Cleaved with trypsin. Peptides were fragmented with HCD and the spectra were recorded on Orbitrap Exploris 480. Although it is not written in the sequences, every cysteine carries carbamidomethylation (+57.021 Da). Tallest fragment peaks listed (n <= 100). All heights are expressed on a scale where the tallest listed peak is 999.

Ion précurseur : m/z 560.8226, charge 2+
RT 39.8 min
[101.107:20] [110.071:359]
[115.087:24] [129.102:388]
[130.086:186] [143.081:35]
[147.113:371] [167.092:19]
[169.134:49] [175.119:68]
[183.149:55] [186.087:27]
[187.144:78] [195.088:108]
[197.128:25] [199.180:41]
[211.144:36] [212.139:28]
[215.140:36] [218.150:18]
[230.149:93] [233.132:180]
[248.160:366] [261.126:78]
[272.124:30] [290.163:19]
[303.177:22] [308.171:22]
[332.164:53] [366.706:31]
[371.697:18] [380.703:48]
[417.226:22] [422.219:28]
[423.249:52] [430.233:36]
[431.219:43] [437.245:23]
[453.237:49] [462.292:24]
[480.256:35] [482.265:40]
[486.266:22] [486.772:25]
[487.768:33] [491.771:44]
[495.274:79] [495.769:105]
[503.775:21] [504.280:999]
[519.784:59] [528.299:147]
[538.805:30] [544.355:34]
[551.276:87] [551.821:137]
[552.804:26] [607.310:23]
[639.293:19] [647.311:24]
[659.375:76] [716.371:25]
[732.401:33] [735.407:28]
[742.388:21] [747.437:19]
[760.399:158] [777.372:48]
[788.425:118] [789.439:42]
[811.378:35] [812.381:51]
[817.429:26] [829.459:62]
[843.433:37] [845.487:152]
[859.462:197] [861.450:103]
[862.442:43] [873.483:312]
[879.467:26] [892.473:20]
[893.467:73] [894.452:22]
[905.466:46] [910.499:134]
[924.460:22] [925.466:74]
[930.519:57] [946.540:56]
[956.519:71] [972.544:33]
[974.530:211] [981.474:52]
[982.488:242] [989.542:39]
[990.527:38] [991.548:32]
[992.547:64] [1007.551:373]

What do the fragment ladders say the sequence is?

A neutral mass of 1119.631 Da follows from the precursor at m/z 560.8226 with charge 2+.

y ladder as read from the C-terminus, with water plus a proton (19.018) as the base:
y1 147.113: +128.095 = K
y2 248.160: +101.047 = T
y4 462.292: +214.132 = a mass that would fit L/I + T
y6 747.437: +285.145 = a mass that would fit E + R, or V + W
y7 910.499: +163.062 = Y
y8 1007.551: +97.052 = P
Final y -> MH+: 113.09 = L/I

b ions in order from the N-terminus, measured from a proton (1.007):
b2 211.144: +210.137 = a mass that would fit L/I + P
b? 760.399: +549.255 = an open gap
b? 873.483: +113.084 = L/I
b? 974.530: +101.047 = T
End of the b ladder to MH+ - H2O: 128.10 = K

Joining the ladders at b 760.399 and y 462.292: 101.05 = T

Putting the steps together: LPY{285.145}TLTK. This is not a full sequence. Leu and Ile weigh the same, so both are written L.

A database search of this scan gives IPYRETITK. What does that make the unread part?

RE accounts for the 285.145 gap (calc. 285.144).
The whole peptide comes to 1119.629 Da, against 1119.631 measured.

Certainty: 99%
Assignments: 147.113 = y1, 248.160 = y2, 462.292 = y4, 747.437 = y6, 910.499 = y7, 1007.551 = y8, 504.280 = y8^2+, 211.144 = b2, 760.399 = b6, 380.703 = b6^2+, 873.483 = b7, 437.245 = b7^2+, 974.530 = b8, 487.768 = b8^2+, 129.102 = y1-H2O, 130.086 = y1-NH3, 230.149 = y2-H2O, 893.467 = y7-NH3, 989.542 = y8-H2O, 990.527 = y8-NH3, 495.274 = y8-H2O^2+, 495.769 = y8-NH3^2+, 742.388 = b6-H2O, 371.697 = b6-H2O^2+, 956.519 = b8-H2O, 183.149 = a2, 732.401 = a6, 845.487 = a7, 946.540 = a8, 551.821 = p-H2O^2+, 187.144 = TI-CO internal, 197.128 = TI-H2O internal, 215.140 = TI internal, 417.226 = PYR internal, 647.311 = PYRET internal, 101.107 = immonium K
Looks chimeric with: M(+15.99)LAEDLKQR [z=2] - 175.119 = y1, 261.126 = b2, 303.177 = y2, 332.164 = b3, 544.355 = y4, 788.425 = y6, 859.462 = y7, 972.544 = y8